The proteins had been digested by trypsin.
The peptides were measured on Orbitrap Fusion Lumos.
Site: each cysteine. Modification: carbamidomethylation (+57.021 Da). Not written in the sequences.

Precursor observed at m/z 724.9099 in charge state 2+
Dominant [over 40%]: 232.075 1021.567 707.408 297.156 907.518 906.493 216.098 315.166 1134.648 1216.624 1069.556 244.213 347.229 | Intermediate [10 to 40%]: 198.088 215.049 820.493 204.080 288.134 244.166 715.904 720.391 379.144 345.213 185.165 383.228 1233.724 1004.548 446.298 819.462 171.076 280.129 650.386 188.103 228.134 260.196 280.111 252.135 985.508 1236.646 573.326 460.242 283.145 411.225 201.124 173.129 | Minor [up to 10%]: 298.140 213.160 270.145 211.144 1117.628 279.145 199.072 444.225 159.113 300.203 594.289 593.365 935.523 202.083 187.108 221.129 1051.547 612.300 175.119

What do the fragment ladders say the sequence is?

The precursor, m/z 724.9099 with charge state 2+, has neutral mass 1447.805 Da.

y ions, from the C-terminus, starting at water plus a proton (19.018):
y2 260.196: +241.178 = a mass that would fit K + L/I
y3 347.229: +87.033 = S
y4 446.298: +99.069 = V
y5 593.365: +147.067 = F
y6 650.386: +57.021 = G
y7 707.408: +57.022 = G
y8 820.493: +113.085 = L/I
y9 907.518: +87.025 = S
y10 1021.567: +114.049 = N
y11 1134.648: +113.081 = L/I
y12 1233.724: +99.076 = V
Going from the last y ion to the whole peptide (MH+): 215.09 = a mass that would fit N + T, or Q + S

Take a proton (1.007) as the start and read the b series from the N-terminus:
b2 216.098: +215.091 = a mass that would fit N + T, or Q + S
b3 315.166: +99.068 = V

Combined: [215.091]VLNSLGGFVS[241.178]. These steps give only the mass of each gap. L is written for L/I.

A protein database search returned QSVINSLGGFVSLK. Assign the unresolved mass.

QS weighs 215.091, for the gap of 215.091.
LK weighs 241.179, for the gap of 241.178.
Its calculated mass is 1447.803 Da, and the precursor gives 1447.805.

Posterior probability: 99%
Peaks accounted for:
159.113 → internal SV-CO
173.129 → internal SL-CO
185.165 → internal VI-CO
187.108 → internal SV
188.103 → a2
198.088 → b2-H2O
199.072 → b2-NH3
201.124 → internal SL
202.083 → internal NS
213.160 → internal VI
216.098 → b2
228.134 → internal IN
260.196 → y2
297.156 → b3-H2O
298.140 → b3-NH3
315.166 → b3
347.229 → y3
411.225 → b4-NH3
446.298 → y4
593.365 → y5
612.300 → b6-NH3
650.386 → y6
707.408 → y7
715.904 → p-H2O++
820.493 → y8
907.518 → y9
985.508 → b10-H2O
1004.548 → y10-NH3
1021.567 → y10
1117.628 → y11-NH3
1134.648 → y11
1233.724 → y12
Looks chimeric with: ACFYSVFLDTPK, 2+, precursor 724.35. Ions: b2 232.075, y2 244.166, y3 345.213, b3 379.144, y4 460.242, y5 573.326, y6 720.391, y7 819.462, y8 906.493, y9 1069.556, y10 1216.624